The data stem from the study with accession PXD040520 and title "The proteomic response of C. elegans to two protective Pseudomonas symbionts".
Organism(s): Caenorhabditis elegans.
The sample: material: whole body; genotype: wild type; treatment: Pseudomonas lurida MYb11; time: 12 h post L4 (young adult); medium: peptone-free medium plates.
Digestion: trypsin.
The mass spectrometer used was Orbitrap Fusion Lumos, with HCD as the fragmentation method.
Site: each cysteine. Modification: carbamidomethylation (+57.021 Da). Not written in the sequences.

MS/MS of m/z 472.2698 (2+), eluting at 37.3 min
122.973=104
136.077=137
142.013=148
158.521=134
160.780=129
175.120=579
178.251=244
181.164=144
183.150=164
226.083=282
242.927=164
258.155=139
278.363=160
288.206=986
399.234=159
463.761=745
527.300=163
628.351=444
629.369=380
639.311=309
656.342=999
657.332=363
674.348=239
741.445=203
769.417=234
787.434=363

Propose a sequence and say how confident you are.
RIEQELR
Assignment confidence: 99%

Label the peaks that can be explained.
175.12 y_1+, 288.21 y_2+, 399.23 b_3+, 463.76 precursor-NH3++, 527.30 b_4+, 639.31 b_5-NH3+, 656.34 b_5+, 657.33 y_5-NH3+, 674.35 y_5+, 769.42 b_6+, 787.43 y_6+